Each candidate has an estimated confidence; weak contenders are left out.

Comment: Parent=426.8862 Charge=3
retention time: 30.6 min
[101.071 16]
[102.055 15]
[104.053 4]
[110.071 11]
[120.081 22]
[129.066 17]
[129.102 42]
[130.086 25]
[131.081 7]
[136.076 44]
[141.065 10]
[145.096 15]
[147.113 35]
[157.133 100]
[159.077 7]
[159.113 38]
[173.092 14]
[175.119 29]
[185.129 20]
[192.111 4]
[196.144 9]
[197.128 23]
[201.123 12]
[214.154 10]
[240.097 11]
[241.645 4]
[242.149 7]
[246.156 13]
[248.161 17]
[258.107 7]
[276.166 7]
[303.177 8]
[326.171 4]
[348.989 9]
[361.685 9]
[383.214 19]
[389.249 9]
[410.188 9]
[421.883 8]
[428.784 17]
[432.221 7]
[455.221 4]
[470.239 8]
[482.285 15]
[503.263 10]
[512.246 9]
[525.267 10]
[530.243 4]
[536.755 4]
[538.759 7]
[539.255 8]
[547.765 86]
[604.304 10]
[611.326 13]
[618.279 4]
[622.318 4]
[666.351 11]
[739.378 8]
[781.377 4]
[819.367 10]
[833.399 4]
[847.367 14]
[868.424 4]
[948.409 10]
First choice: AIANGRDEGFTK [high, 99%]
Modified residues: none | Formula: C54H87N17O19 | Calculated monoisotopic mass: 1277.6364 Da | Share of listed intensity explained: 42% | Backbone bonds with an ion: 6 of 11 | Order not shown by the fragments: G5-F10
Explained peaks: 102.055 imm E; 120.081 imm F; 129.102 y1-H2O; 130.086 y1-NH3; 147.113 y1; 157.133 a2; 185.129 b2; 248.161 y2; 455.221 y8²⁺; 512.246 y9²⁺; 538.759 y10-H2O²⁺; 539.255 y10-NH3²⁺; 547.765 y10²⁺; 604.304 y11²⁺

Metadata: The digestion used trypsin. Instrument: Q Exactive HF; fragmentation: HCD.